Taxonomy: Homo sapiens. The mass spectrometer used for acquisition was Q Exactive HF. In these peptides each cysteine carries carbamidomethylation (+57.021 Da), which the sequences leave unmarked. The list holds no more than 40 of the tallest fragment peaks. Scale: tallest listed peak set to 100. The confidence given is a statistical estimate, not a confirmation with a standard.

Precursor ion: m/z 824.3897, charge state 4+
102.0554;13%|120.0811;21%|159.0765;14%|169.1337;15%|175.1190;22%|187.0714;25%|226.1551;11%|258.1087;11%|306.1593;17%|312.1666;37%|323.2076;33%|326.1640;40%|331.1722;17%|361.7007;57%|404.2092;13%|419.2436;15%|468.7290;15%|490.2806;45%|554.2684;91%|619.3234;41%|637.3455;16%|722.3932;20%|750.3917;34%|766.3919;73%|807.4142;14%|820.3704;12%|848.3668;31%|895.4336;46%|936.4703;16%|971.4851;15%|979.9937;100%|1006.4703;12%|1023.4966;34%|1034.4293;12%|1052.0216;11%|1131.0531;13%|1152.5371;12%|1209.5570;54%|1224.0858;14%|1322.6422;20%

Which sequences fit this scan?
SRSPGS[Phospho]PVGEGTGSPPKWQIGEQEFEALMR
Posterior probability: 90%
Next best: SRS[Phospho]PGSPVGEGTGSPPKWQIGEQEFEALMR (confidence 10%)

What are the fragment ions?
175.1190,y1 +R
306.1593,y2 +M
419.2436,y3 +L
490.2806,y4 +A
619.3234,y5 +E
766.3919,y6 +F
895.4336,y7 +E
1023.4966,y8 +Q
1152.5371,y9 +E
1209.5570,y10 +G
1322.6422,y11 +I
979.9937,y16^2
1052.0216,y18^2 +GS
1131.0531,y20^2 +GT
1224.0858,y22^2 +GE
331.1722,b3 +SRS
848.3668,b8
1034.4293,b10 +GE
1006.4703,y8-NH3
971.4851,y16-NH3^2
554.2684,b6-H3PO4
326.1640,b7-H3PO4^2
750.3917,b8-H3PO4
807.4142,b9-H3PO4
404.2092,b9-H3PO4^2
468.7290,b10-H3PO4^2
820.3704,a8
159.0765,int GT
187.0714,int GE
226.1551,int PK
258.1087,int EQ
323.2076,int PPK
637.3455,int PPKWQ
102.0554,imm(E)
120.0811,imm(F)

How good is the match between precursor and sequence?
We calculate m/z 824.3867, so the error is +3.7 ppm.